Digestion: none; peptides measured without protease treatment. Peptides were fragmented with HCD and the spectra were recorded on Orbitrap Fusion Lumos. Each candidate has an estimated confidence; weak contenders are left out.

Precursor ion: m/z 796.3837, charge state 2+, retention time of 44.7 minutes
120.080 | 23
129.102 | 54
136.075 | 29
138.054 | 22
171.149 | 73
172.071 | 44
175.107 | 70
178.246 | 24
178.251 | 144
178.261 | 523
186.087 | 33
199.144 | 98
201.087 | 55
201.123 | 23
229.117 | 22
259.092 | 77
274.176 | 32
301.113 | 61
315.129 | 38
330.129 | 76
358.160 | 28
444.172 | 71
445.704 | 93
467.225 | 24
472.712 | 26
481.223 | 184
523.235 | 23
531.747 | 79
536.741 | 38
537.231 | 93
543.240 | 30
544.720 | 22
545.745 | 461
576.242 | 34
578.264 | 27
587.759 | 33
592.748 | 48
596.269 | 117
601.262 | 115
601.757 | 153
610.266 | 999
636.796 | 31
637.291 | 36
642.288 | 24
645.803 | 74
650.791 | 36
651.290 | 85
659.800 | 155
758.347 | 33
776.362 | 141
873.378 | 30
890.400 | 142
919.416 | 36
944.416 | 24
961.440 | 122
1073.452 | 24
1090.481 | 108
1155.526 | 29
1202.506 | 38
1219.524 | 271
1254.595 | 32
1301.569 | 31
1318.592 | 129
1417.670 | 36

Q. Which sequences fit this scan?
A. NGEKM[Oxidation]SINAEEVVVG
Confidence in the match: 99%

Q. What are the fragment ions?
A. 610.266: b11²⁺ | 545.745: b10²⁺ | 1219.524: b11 | 481.223: b9²⁺ | 659.800: b12²⁺ | 601.757: b11-NH3²⁺ | 890.400: b8 | 776.362: b7 | 1318.592: b12 | 961.440: b9 | 601.262: b11-H2O²⁺ | 1090.481: b10 | 199.144: int(VV) | 445.704: b8²⁺ | 537.231: b10-NH3²⁺ | 651.290: b12-NH3²⁺ | 259.092: int(EE) | 330.129: int(AEE) | 171.149: int(VV-CO) | 444.172: int(NAEE) | 175.107: y2 | 301.113: b3 | 201.087: int(AE) | 172.071: b2 | 315.129: int(NAE) | 536.741: b10-H2O²⁺ | 1202.506: b11-NH3 | 650.791: b12-H2O²⁺ | 1417.670: b13 | 576.242: b5 | 758.347: b7-H2O | 186.087: int(NA) | 1254.595: b12-CH4SO | 274.176: y3 | 1301.569: b12-NH3 | 873.378: b8-NH3 | 1155.526: b11-CH4SO | 358.160: int(EEV) | 472.712: b9-NH3²⁺ | 1073.452: b10-NH3 | 944.416: b9-NH3 | 201.123: int(SI) | 229.117: int(EV)

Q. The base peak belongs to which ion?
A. m/z: 610.266 | Ion: b11²⁺ | Description: the first 11 residues (NGEKMSINAEE), charge 2+

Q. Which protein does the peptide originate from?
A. Sodium/potassium-transporting ATPase subunit alpha-1 (ATP1A1, P05023), residues 174 to 188.